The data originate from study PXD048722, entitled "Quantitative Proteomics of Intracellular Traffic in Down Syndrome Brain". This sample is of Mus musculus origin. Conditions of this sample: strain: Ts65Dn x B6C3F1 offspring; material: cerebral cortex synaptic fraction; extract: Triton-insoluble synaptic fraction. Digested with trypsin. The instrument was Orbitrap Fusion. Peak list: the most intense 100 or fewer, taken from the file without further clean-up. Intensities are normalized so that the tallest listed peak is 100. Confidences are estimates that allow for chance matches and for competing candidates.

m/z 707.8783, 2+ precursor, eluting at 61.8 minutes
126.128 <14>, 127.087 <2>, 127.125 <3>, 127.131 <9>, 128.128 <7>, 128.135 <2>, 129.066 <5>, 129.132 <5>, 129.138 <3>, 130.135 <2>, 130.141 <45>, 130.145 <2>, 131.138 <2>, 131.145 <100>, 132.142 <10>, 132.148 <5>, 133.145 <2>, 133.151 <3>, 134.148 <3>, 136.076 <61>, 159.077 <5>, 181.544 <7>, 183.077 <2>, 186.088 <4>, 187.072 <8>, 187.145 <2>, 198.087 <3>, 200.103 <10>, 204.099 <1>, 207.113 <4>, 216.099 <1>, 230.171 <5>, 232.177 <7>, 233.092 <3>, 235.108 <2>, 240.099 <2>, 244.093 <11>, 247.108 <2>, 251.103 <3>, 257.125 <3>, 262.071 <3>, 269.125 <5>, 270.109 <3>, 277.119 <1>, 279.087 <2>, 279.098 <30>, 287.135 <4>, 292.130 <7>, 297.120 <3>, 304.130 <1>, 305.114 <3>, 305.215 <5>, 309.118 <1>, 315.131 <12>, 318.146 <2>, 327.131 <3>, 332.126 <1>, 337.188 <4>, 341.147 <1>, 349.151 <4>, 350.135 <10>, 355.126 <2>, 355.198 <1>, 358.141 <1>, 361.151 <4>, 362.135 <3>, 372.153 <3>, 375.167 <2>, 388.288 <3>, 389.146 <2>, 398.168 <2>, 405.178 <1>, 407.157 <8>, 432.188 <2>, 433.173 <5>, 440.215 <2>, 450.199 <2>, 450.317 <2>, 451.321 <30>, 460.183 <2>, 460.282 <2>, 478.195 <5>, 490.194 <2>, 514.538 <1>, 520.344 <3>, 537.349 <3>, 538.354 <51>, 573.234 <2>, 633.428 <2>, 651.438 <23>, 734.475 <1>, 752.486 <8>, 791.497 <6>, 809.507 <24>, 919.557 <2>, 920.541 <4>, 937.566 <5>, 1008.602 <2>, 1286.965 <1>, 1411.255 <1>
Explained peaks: 451.321 = y1 +K[TMTpro] | 538.354 = y2 +S | 651.438 = y3 +L | 752.486 = y4 +T | 809.507 = y5 +G | 937.566 = y6 +Q | 1008.602 = y7 +A | 292.130 = b3 +GAY | 407.157 = b4 +D | 478.195 = b5 +A | 520.344 = y2-H2O | 633.428 = y3-H2O | 734.475 = y4-H2O | 791.497 = y5-H2O | 919.557 = y6-H2O | 920.541 = y6-NH3 | 460.282 = y6-H2O++ | 389.146 = b4-H2O | 460.183 = b5-H2O | 450.199 = a5 | 159.077 = int GT | 186.088 = int QG | 187.072 = int DA | 200.103 = int AQ | 207.113 = int AY-CO | 235.108 = int AY | 251.103 = int YD-CO | 257.125 = int AQG | 269.125 = int QGT-H2O | 279.098 = int YD | 287.135 = int QGT | 315.131 = int DAQ | 350.135 = int AYD | 372.153 = int DAQG | 136.076 = immonium Y | 305.215 = tag ion | 126.128 = reporter ion | 127.125 = reporter ion | 127.131 = reporter ion | 128.128 = reporter ion | 128.135 = reporter ion | 129.132 = reporter ion | 129.138 = reporter ion | 130.135 = reporter ion | 130.141 = reporter ion | 130.145 = reporter ion | 131.138 = reporter ion | 131.145 = reporter ion | 132.142 = reporter ion | 132.148 = reporter ion | 133.145 = reporter ion | 133.151 = reporter ion | 134.148 = reporter ion
Matches:
1. GAYDAQGTLSK[TMTpro]: 99%
Intensity explained: 83%
Observed mass: 1413.742 Da
Residues the ladder does not order: G1-Y3